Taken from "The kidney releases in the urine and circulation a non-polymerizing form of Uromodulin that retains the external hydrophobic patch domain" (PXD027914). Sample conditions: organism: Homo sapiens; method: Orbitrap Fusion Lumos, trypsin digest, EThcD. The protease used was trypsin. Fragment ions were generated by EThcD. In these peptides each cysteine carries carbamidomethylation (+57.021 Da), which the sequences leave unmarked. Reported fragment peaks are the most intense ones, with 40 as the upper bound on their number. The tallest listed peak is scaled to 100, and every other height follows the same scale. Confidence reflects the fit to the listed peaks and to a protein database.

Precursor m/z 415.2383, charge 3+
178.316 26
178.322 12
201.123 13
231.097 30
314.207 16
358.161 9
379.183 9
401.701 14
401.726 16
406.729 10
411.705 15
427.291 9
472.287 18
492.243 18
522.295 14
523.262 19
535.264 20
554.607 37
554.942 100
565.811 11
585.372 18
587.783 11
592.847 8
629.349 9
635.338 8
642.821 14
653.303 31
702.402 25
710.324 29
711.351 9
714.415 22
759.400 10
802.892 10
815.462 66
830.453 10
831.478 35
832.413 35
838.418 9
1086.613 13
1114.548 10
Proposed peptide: LSDLIGVDKQR, very high, 99%
PTMs: none
Chemical formula: C53H94N16O18
Calculated monoisotopic mass: 1242.6932 Da
Matched intensity: 9%
Residues the ladder does not order: D3-G6, V7-D8, K9-Q10
Marked peaks:
178.316 26 unassigned
178.322 12 unassigned
201.123 13 b2
231.097 30 unassigned
314.207 16 unassigned
358.161 9 unassigned
379.183 9 unassigned
401.701 14 unassigned
401.726 16 unassigned
406.729 10 unassigned
411.705 15 unassigned
427.291 9 unassigned
472.287 18 unassigned
492.243 18 unassigned
522.295 14 y9++
523.262 19 unassigned
535.264 20 unassigned
554.607 37 unassigned
554.942 100 unassigned
565.811 11 y10++
585.372 18 unassigned
587.783 11 unassigned
592.847 8 unassigned
629.349 9 z5
635.338 8 unassigned
642.821 14 unassigned
653.303 31 unassigned
702.402 25 unassigned
710.324 29 unassigned
711.351 9 unassigned
714.415 22 unassigned
759.400 10 unassigned
802.892 10 unassigned
815.462 66 unassigned
830.453 10 c8
831.478 35 unassigned
832.413 35 unassigned
838.418 9 unassigned
1086.613 13 c10
1114.548 10 unassigned